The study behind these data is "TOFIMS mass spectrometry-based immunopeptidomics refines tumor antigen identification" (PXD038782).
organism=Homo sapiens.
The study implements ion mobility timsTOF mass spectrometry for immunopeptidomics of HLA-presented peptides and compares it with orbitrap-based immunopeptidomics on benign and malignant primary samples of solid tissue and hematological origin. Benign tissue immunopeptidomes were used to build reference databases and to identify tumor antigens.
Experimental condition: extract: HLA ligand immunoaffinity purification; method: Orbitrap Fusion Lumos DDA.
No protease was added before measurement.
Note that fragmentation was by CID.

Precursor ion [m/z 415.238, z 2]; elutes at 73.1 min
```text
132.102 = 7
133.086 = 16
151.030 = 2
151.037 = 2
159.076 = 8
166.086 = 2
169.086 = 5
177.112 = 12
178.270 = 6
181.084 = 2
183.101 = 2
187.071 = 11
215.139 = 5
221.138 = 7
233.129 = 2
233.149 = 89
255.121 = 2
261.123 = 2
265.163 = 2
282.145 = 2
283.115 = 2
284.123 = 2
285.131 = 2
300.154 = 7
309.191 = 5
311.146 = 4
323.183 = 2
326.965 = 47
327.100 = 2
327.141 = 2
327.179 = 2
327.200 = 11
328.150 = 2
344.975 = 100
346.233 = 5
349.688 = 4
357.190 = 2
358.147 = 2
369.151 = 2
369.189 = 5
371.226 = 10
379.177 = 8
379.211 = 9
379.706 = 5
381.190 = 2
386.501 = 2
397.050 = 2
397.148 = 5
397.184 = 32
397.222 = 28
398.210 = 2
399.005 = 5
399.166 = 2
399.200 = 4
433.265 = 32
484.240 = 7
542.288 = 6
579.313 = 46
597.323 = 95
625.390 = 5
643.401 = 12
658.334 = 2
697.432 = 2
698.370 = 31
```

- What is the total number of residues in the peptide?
  Residue count: 8.

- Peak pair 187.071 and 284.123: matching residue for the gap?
  Peak-to-peak difference 97.052; matches proline (P), residue mass 97.053.

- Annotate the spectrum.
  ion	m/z
y1 +L	132.102
y2 +T	233.149
y3 +I	346.233
y4 +S	433.265
y6 +PI	643.401
b2 +DA	187.071
b3 +P	284.123
b5 +IS	484.240
b6 +I	597.323
b7 +T	698.370
y2-H2O	215.139
y6-H2O	625.390
b6-H2O	579.313
a2	159.076

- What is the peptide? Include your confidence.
  DAPISITL (secure)

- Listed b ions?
  b2, b3, b5, b6 and b7.